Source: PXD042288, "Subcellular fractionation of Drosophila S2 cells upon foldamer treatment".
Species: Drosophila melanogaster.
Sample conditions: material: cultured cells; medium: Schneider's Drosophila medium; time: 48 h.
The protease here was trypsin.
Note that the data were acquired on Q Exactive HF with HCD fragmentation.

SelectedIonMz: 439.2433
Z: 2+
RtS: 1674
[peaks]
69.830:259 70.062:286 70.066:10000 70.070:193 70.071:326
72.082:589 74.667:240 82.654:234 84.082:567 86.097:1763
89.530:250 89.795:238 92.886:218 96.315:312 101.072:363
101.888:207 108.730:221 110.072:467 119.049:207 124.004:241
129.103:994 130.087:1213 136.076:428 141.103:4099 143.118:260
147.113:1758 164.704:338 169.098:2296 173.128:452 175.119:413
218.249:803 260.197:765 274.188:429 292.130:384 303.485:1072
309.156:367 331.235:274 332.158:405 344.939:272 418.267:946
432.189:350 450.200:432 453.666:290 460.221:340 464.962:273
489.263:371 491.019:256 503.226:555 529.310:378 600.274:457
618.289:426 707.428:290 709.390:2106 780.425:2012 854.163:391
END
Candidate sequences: {"PAYQSAIK": "secure"}
Modifications: none; Monoisotopic mass: 876.4705 Da; Error: +1.7 ppm; Backbone bonds with an ion: 7 of 7; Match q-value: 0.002; Protein match: SD11922p (Spn55B, Q7JV69); Order not shown by the fragments: none
Labelled peaks: 70.066 is imm. P | 141.103 is a2 | 169.098 is b2 | 709.390 is y6 | 780.425 is y7 | 86.097 is imm. L/I | 147.113 is y1 | 130.087 is y1-NH3 | 129.103 is y1-H2O | 418.267 is y4 | 260.197 is y2 | 84.082 is imm. K-NH3 | 600.274 is b6-H2O | 450.200 is int. AYQS | 136.076 is imm. Y | 618.289 is b6 | 332.158 is b3 | 292.130 is int. YQ | 101.072 is imm. Q | 460.221 is b4 | 331.235 is y3